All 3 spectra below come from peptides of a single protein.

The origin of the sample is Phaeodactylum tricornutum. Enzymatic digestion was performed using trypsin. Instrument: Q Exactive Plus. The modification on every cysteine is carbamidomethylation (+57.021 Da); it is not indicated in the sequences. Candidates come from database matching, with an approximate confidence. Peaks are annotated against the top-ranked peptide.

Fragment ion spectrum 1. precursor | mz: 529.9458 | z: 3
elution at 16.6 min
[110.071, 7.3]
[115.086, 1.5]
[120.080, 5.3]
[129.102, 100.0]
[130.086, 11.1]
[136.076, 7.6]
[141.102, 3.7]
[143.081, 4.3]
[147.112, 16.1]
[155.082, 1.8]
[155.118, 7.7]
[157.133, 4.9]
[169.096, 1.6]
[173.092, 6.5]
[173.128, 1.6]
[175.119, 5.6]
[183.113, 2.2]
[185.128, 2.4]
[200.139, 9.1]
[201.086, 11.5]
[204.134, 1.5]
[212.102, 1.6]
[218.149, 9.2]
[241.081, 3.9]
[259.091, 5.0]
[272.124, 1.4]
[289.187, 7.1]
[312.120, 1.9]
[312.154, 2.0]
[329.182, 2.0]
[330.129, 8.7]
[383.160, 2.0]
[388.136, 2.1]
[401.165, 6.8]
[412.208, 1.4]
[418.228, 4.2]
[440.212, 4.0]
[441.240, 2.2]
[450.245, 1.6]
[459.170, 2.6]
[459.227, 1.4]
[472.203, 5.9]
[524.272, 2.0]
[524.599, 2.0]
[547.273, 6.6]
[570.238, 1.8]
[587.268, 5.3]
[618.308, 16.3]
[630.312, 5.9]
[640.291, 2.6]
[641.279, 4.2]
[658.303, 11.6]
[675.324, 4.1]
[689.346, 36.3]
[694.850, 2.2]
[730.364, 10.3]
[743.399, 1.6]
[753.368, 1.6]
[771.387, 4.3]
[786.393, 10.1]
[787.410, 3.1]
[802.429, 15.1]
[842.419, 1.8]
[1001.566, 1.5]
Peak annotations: y_1 at 147.112 | y_2 at 218.149 | y_3 at 289.187 | y_4 at 418.228 | y_5 at 547.273 | y_6 at 618.308 | y_7 at 689.346 | y_8 at 802.429 | y_10 at 1001.566 | y_13^2+ at 694.850 | y_14^2+ at 730.364 | b_2 at 200.139 | b_3 at 329.182 | b_5 at 587.268 | b_6 at 658.303 | b_7 at 786.393 | b_8^2+ at 450.245 | y_1-H2O at 129.102 | y_1-NH3 at 130.086 | b_2-NH3 at 183.113 | b_3-NH3 at 312.154 | b_4-H2O at 440.212 | b_5-NH3 at 570.238 | b_6-H2O at 640.291 | b_6-NH3 at 641.279 | b_8-H2O^2+ at 441.240 | a_6 at 630.312 | p-NH3^3+ at 524.272 | internal AA-CO at 115.086 | internal AA at 143.081 | internal IA-CO at 157.133 | internal AE-CO at 173.092 | internal IA at 185.128 | internal AE at 201.086 | internal EE-H2O at 241.081 | internal EE at 259.091 | internal AAE at 272.124 | internal AEE-H2O at 312.120 | internal AEE at 330.129 | internal EEE at 388.136 | internal AAEE at 401.165 | internal AEEE at 459.170
Assignment: KAEEEAKIAAEEAAK, 0.99

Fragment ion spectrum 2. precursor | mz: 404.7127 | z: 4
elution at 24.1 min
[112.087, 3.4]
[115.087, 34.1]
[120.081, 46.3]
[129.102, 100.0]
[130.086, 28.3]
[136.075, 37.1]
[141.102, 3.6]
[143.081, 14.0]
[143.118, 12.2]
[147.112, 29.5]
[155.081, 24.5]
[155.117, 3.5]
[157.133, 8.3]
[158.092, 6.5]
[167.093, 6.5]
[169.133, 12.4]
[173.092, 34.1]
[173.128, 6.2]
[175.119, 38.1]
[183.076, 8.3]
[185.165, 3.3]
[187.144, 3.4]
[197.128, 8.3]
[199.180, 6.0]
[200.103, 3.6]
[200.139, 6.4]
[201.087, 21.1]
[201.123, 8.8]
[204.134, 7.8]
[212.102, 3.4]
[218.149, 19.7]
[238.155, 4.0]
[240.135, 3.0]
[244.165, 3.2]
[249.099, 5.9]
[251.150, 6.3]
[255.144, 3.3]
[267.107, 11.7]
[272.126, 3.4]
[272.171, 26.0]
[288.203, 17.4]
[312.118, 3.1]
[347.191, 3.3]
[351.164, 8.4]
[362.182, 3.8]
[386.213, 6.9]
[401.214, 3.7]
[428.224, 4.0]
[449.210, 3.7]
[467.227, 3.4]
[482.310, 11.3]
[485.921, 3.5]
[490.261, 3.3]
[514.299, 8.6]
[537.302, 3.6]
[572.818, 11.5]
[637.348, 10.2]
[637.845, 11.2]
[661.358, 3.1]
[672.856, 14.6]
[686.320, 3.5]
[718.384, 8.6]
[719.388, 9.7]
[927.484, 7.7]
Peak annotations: y_1 at 147.112 | y_2 at 218.149 | y_3 at 347.191 | y_9^2+ at 537.302 | y_10^2+ at 572.818 | y_12^2+ at 672.856 | b_2 at 143.081 | b_3 at 272.126 | y_1-H2O at 129.102 | y_1-NH3 at 130.086 | y_2-H2O at 200.139 | y_2-NH3 at 201.123 | a_2 at 115.087 | imm(R-NH3) at 112.087
Assignment: AAEAEALRKAEEEAK, 0.99

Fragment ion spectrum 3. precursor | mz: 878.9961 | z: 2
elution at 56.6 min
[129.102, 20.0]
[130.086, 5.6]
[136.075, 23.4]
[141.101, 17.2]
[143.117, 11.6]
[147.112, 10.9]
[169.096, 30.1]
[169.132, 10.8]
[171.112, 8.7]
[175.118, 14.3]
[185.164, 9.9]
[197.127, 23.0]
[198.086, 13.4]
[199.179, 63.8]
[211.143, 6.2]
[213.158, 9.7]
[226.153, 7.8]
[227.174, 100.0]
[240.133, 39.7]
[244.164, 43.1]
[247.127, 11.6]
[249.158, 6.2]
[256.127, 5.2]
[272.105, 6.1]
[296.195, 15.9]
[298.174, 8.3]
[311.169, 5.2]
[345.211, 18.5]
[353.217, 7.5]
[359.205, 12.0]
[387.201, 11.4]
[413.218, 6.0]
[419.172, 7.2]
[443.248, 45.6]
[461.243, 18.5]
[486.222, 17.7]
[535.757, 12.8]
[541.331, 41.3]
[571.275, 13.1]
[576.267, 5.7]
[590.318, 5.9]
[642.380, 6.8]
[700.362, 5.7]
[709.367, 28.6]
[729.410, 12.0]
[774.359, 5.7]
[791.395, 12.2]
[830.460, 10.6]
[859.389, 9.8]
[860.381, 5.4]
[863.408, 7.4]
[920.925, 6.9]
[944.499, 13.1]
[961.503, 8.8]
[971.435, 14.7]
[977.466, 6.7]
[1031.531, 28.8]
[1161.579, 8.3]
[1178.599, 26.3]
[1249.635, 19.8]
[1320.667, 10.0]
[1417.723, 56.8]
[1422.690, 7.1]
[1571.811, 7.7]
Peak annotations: y_1 at 147.112 | y_2 at 244.164 | y_3 at 345.211 | y_5 at 541.331 | y_6 at 642.380 | y_7 at 729.410 | y_8 at 830.460 | y_9 at 944.499 | y_10 at 1031.531 | y_11 at 1178.599 | y_12 at 1249.635 | y_13 at 1320.667 | y_14 at 1417.723 | y_14^2+ at 709.367 | b_2 at 227.174 | y_1-H2O at 129.102 | y_1-NH3 at 130.086 | y_2-H2O at 226.153 | y_11-NH3 at 1161.579 | y_14-H2O^2+ at 700.362 | a_2 at 199.179 | internal PA-CO at 141.101 | internal PA at 169.096 | internal PV-CO at 169.132 | internal PV at 197.127 | internal IP at 211.143 | internal PAA at 240.133 | internal TPV at 298.174 | internal IPAA at 353.217 | internal PAAF at 387.201
Assignment: IIIPAAFSNTSTPVTPK, 0.99

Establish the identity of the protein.
Uncharacterized protein (PHATRDRAFT_42911, B7FQ00).

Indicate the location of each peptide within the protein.
AAEAEALRKAEEEAK (82-96), KAEEEAKIAAEEAAK (90-104), IIIPAAFSNTSTPVTPK (280-296).

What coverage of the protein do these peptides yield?
The peptides include 40 of the 393 residues of the protein (10%).